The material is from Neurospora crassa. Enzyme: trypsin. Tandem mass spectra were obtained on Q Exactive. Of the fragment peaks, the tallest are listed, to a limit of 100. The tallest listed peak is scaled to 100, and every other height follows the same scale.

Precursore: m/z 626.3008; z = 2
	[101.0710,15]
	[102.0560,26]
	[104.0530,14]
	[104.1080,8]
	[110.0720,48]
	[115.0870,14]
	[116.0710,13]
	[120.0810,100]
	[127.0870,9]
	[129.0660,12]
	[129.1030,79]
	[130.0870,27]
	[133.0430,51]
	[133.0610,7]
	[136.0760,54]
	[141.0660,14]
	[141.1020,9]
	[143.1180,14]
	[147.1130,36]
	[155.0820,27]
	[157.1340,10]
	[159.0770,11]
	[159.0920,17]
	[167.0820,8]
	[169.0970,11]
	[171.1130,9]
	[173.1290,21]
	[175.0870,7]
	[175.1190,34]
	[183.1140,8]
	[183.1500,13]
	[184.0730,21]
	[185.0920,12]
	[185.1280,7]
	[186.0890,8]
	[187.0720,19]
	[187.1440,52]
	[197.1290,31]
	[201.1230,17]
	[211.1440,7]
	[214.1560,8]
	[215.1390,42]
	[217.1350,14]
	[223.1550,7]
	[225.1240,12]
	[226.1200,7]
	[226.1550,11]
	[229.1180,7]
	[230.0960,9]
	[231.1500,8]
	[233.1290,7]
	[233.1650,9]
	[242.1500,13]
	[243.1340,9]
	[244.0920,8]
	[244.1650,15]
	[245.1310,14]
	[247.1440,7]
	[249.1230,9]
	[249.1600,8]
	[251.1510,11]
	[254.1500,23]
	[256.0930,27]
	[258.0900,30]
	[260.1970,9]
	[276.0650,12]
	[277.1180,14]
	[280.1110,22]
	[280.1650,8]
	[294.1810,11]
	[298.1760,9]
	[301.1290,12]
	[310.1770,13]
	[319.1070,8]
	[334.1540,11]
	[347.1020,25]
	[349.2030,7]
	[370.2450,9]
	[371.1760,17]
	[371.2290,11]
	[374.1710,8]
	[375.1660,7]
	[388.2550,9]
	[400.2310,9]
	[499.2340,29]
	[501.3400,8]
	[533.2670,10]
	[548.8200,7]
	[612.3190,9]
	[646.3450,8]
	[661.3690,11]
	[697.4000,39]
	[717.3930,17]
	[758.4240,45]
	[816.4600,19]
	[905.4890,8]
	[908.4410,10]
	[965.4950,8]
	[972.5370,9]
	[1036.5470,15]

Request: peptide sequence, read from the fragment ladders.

The precursor at m/z 626.3008, charge 2+, has a neutral mass of 1250.587 Da.

In the y series, reading runs from the C-terminus and begins at water plus a proton (19.018):
y1 147.1130: +128.0952 = K
y2 260.1970: +113.0840 = L/I
y3 388.2550: +128.0580 = Q
y4 501.3400: +113.0850 = L/I
y5 661.3690: +160.0290 = C(+57.02)
y6 758.4240: +97.0550 = P
y7 905.4890: +147.0650 = F
Step from the last y ion to MH+: 346.11 = a gap consistent with C(+57.02) + W

In the b series, reading runs from the N-terminus and begins at a proton (1.007):
b 187.0720: +186.0647 = a gap consistent with W, or A + D, or E + G
b 347.1020: +160.0300 = C(+57.02)

These singly charged ions give only part of the sequence: [186.0647]C(+57.02)FPC(+57.02)LQLK. L = Leu or Ile.

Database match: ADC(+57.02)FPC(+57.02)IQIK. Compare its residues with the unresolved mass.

- AD: calculated 186.064, observed 186.0647
Its calculated mass is 1250.579 Da, and the precursor gives 1250.587.

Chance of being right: 0.90
Fragment ions:
101.0710,imm(Q)
120.0810,imm(F)
129.1030,y1-H2O
130.0870,y1-NH3
133.0430,imm(C(cam))
147.1130,y1
159.0770,a2
187.0720,b2
260.1970,y2
319.1070,a3
347.1020,b3
370.2450,y3-H2O
371.2290,y3-NH3
388.2550,y3
501.3400,y4
533.2670,y8^2+
661.3690,y5
758.4240,y6
905.4890,y7